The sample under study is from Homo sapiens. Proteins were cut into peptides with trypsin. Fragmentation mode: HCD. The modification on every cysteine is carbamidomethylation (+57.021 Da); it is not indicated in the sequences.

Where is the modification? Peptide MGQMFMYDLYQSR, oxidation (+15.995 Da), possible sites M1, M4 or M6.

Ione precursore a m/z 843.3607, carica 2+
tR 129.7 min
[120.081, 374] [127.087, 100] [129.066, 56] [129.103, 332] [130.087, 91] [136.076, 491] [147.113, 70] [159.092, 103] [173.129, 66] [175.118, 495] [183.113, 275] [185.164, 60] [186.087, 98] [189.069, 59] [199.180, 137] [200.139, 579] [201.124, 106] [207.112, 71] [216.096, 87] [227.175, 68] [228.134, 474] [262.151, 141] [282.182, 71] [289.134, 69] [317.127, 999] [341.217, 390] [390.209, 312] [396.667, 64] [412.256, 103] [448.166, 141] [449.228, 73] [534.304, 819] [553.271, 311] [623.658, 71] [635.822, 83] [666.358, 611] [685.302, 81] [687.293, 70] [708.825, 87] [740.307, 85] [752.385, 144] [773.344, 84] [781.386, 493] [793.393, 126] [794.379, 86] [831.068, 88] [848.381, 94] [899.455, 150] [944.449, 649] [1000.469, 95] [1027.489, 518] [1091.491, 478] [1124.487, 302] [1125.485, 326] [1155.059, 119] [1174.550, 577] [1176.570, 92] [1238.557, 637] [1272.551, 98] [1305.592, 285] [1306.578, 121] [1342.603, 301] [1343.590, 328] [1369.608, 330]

MGQMFM[+15.9949]YDLYQSR, modified at M6. The ion evidence from b4 at 448.166, y8 at 1091.491 and y9 at 1238.557 matches a modified M6 and not a modification on M4. Modification at M6 explains b3 at 317.127, y8 at 1091.491 and y9 at 1238.557; modification at M1 does not.

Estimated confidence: 0.99
Assignments: 120.08 = F immonium, 136.08 = Y immonium, 175.12 = y1, 186.09 = internal GQ, 189.07 = b2, 216.10 = internal QS, 262.15 = y2, 289.13 = a3, 317.13 = b3, 390.21 = y3, 448.17 = b4, 553.27 = y4, 666.36 = y5, 685.30 = y10²⁺, 781.39 = y6, 944.45 = y7, 1027.49 = y8-CH4SO, 1091.49 = y8, 1174.55 = y9-CH4SO, 1238.56 = y9, 1305.59 = y10-CH4SO, 1369.61 = y10